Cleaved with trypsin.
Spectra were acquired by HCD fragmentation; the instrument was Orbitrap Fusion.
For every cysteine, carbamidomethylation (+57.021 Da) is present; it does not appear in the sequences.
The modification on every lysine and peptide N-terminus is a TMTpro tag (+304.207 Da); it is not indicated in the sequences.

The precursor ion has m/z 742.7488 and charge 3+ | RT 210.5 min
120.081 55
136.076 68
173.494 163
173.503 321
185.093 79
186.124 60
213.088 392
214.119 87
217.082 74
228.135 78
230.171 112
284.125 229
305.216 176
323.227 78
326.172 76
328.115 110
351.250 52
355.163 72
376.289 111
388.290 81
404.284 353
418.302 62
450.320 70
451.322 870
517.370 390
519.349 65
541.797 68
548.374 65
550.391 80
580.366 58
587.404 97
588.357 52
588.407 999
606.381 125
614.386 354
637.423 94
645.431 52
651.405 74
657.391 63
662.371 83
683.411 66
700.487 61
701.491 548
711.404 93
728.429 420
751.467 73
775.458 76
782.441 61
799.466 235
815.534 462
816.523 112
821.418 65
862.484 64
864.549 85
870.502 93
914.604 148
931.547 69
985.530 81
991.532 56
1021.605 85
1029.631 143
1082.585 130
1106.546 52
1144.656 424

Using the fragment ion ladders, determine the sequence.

The precursor has m/z 742.7488 and charge 3+, which gives a neutral mass of 2225.225 Da.

y series (read from the C-terminus; start 19.018, water plus a proton):
y1 451.322: +432.304 = K(+304.21)
y2 614.386: +163.064 = Y
y3 728.429: +114.043 = N
y4 799.466: +71.037 = A
y5 870.502: +71.036 = A
y6 985.530: +115.028 = D
y7 1082.585: +97.055 = P
Going from the last y ion to the whole peptide (MH+): 1143.65 = a gap (residues unknown)

Stepping through the b ions from the N-terminus, beginning from a proton (1.007):
b1 404.284: +403.277 = V with the terminal +304.21
b2 517.370: +113.086 = L/I
b3 588.407: +71.037 = A
b4 701.491: +113.084 = L/I
b5 815.534: +114.043 = N
b6 914.604: +99.070 = V
b7 1029.631: +115.027 = D
b8 1144.656: +115.025 = D

So the match is VIAINVDDPDAANYK, and its mass works out to 2225.219 Da. The masses do not tell L from I, so that choice is not read from the ladders.

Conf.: 0.99
Identified fragments: b3 588.41, y1 451.32, b4 701.49, b5 815.53, b8 1144.66, y3 728.43, internal DP 213.09, b2 517.37, y2 614.39, b1 404.28, y4 799.47, internal PDA 284.13, whole tag 305.22, b6 914.60, b7 1029.63, y7 1082.59, a1 376.29, internal DDP 328.12, y5 870.50, y3-17 711.40, internal NV 214.12, y6 985.53, internal DP-28 185.09, internal IN 228.14, internal PDAA 355.16, imm. Y 136.08, y7(2+) 541.80, y4-17 782.44, internal NV-28 186.12